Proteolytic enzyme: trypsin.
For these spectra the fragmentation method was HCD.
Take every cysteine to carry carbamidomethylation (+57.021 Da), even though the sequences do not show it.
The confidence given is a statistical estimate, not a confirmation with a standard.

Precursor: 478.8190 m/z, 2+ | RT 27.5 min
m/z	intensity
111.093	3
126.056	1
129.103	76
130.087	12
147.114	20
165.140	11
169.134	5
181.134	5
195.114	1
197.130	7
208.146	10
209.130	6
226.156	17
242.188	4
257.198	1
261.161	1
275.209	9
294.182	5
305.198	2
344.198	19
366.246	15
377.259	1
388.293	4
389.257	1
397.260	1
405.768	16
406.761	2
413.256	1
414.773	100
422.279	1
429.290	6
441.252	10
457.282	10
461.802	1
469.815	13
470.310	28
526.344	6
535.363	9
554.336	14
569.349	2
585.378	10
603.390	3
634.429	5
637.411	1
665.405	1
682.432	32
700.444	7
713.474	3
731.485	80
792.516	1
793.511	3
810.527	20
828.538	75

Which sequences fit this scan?
KPPVFLKK - near certain, 99%

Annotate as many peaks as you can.
y1-H2O at 129.103, y1-NH3 at 130.087, y1 at 147.114, internal-PV-CO at 169.134, internal-PP at 195.114, internal-PV at 197.130, b2-H2O at 208.146, b2-NH3 at 209.130, b2 at 226.156, internal-LK at 242.188, y2-H2O at 257.198, internal-FL at 261.161, y2 at 275.209, internal-PPV at 294.182, b3-H2O at 305.198, internal-PVF at 344.198, y6²⁺ at 366.246, y3 at 388.293, internal-FLK at 389.257, b7²⁺ at 405.768, y7²⁺ at 414.773, b4 at 422.279, internal-PPVF at 441.252, internal-PVFL at 457.282, p-H2O²⁺ at 469.815, p-NH3²⁺ at 470.310, y4 at 535.363, internal-PPVFL at 554.336, b5 at 569.349, internal-PVFLK at 585.378, y5 at 634.429, b6-NH3 at 665.405, b6 at 682.432, y6 at 731.485, b7-H2O at 792.516, b7 at 810.527, y7 at 828.538

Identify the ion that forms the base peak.
For m/z 414.773, the assignment is y7²⁺: the last 7 residues (PPVFLKK), charge 2+.